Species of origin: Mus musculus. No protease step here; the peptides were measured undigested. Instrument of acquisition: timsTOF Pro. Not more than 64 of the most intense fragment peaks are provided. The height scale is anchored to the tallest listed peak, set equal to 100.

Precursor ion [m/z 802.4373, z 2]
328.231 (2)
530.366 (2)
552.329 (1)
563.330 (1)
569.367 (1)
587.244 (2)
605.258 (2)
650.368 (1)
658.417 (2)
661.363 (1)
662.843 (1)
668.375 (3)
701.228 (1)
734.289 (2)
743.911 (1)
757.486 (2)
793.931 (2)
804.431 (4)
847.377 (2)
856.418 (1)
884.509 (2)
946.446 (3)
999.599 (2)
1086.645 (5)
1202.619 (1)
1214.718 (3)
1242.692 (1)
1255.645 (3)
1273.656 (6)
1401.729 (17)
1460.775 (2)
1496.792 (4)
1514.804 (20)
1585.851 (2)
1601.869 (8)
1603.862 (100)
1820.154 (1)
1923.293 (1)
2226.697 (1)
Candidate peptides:
#1 (ac)-TMDKSELVQKAKLA, probability 0.99
Monoisotopic mass: 1602.8651 Da; Mass error: -3.1 ppm; Protein match: 14-3-3 protein beta/alpha (Ywhab, Q9CQV8); Position in protein: 2-15; Order taken from the database: M2-D3
What each peak is: 328.231 -> internal KAK, 530.366 -> y5, 587.244 -> b5-18, 605.258 -> b5, 658.417 -> y6, 734.289 -> b6, 757.486 -> y7, 793.931 -> p-17(2+), 847.377 -> b7, 946.446 -> b8, 999.599 -> y9, 1086.645 -> y10, 1202.619 -> b10, 1214.718 -> y11, 1255.645 -> b11-18, 1273.656 -> b11, 1401.729 -> b12, 1460.775 -> y13, 1496.792 -> b13-18, 1514.804 -> b13, 1603.862 -> p